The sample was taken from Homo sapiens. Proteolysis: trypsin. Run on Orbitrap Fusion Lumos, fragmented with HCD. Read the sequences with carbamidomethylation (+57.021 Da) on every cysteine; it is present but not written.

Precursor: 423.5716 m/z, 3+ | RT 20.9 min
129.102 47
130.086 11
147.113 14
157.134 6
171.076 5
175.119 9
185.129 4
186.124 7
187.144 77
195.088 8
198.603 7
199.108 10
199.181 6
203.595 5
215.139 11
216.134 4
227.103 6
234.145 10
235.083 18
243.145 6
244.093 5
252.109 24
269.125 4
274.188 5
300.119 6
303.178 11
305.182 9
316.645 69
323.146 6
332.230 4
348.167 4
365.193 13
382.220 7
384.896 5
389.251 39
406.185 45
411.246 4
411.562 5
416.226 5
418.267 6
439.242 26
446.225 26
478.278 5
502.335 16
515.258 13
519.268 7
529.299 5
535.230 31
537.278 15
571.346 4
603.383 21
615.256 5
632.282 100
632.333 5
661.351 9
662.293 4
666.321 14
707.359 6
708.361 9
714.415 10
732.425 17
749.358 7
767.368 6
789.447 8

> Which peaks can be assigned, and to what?
129.102 = y_1-H2O; 130.086 = y_1-NH3; 147.113 = y_1; 195.088 = b_2; 203.595 = b_4-H2O²⁺; 243.145 = internal-GGK; 323.146 = b_3; 332.230 = y_3; 389.251 = y_4; 406.185 = b_4-H2O; 502.335 = y_5; 519.268 = b_5-H2O; 529.299 = y_10-NH3²⁺; 537.278 = b_5; 603.383 = y_6; 666.321 = b_6; 714.415 = y_7-H2O; 732.425 = y_7; 749.358 = b_7-H2O; 767.368 = b_7

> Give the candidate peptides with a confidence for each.
HGQTLETLGGKK
Reliability: very strong, 99%

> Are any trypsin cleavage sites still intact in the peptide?
Yes: after K11 (1 in all).

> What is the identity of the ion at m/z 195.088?
The peak at m/z 195.088 is assigned to b_2, which represents the first 2 residues (HG), charge 1+.

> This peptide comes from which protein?
Transforming growth factor-beta-induced protein ig-h3 (TGFBI, Q15582), residues 451 to 462.

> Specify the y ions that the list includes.
y1, y3, y4, y5, y6 and y7.